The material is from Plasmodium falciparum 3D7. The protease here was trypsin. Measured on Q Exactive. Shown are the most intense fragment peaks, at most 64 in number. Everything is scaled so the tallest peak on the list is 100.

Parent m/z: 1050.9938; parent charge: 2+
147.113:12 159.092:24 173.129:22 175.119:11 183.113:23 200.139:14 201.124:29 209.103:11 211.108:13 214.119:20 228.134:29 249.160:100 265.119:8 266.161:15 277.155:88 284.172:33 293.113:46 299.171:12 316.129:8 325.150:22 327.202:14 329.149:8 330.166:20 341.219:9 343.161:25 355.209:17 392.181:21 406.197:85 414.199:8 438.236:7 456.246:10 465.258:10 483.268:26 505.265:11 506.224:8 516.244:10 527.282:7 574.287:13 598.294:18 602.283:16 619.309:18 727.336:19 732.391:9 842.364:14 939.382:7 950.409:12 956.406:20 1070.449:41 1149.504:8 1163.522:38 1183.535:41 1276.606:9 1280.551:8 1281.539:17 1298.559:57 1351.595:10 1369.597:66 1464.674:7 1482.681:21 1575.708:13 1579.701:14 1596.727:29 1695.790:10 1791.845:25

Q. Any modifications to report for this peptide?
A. No, there is none to report.

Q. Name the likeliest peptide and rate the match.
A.
1. IYEVNLADLNNDEDQAHK - confident, 99%

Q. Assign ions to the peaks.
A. y1 = 147.113 | internal NL-CO = 200.139 | internal AH = 209.103 | internal VN = 214.119 | internal NL = 228.134 | a2 = 249.160 | internal YE-CO = 265.119 | y2-H2O = 266.161 | b2 = 277.155 | y2 = 284.172 | internal YE = 293.113 | internal NLA = 299.171 | internal EVN-H2O = 325.150 | internal VNL = 327.202 | internal EVN = 343.161 | y3 = 355.209 | internal YEV = 392.181 | b3 = 406.197 | internal NLAD = 414.199 | internal EVNL = 456.246 | y4-H2O = 465.258 | y4 = 483.268 | b4 = 505.265 | internal YEVN = 506.224 | y5 = 598.294 | b5-NH3 = 602.283 | b5 = 619.309 | y6 = 727.336 | b6 = 732.391 | y7 = 842.364 | y8-NH3 = 939.382 | y8 = 956.406 | y9 = 1070.449 | y10 = 1183.535 | y11-H2O = 1280.551 | y11-NH3 = 1281.539 | y11 = 1298.559 | y12-H2O = 1351.595 | y12 = 1369.597 | y13-H2O = 1464.674 | y13 = 1482.681 | y14-NH3 = 1579.701 | y14 = 1596.727 | y15 = 1695.790

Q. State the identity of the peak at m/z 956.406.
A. m/z 956.406 represents y8, namely the last 8 residues (NDEDQAHK), charge 1+.

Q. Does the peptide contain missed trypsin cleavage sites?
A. Count: 0.

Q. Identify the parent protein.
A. Small ribosomal subunit protein eS1 (RPS3A, O97313), residues 65 to 82.

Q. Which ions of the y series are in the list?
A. y1, y2, y3, y4, y5, y6, y7, y8, y9, y10, y11, y12, y13, y14 and y15.